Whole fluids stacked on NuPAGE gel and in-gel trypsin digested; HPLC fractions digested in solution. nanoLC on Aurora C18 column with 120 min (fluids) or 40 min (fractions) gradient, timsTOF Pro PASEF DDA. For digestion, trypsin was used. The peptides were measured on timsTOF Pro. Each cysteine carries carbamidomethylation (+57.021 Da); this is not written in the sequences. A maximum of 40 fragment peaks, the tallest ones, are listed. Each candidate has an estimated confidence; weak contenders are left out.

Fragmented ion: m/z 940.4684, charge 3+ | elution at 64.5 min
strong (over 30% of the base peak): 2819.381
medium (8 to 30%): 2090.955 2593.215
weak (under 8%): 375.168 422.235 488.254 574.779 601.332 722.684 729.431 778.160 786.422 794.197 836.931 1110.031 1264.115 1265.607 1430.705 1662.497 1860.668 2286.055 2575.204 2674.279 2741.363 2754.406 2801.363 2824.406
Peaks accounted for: [(422.235, "y3 +QFK"), (786.422, "y6 +HNI"), (574.779, "y9++ +M[+15.9949]NT"), (2090.955, "y17"), (1110.031, "y18++ +K"), (2593.215, "y21 +TCL"), (488.254, "b4"), (601.332, "b5 +L"), (729.431, "b6 +K"), (1430.705, "b12"), (2575.204, "y21-H2O"), (2819.381, "precursor")]
Putative IDs: {"LITCLKPCTVDEQLM[+15.9949]NTHNIQFK": 0.90}
Elemental formula: C121H199N33O38S3 | Theoretical neutral mass: 2818.3816 Da | Share of listed intensity explained: 78% | Stretches of unproven order: T3-C4, P7-E12, Q13-L14, M15-T17, H18-I20, Q21-K23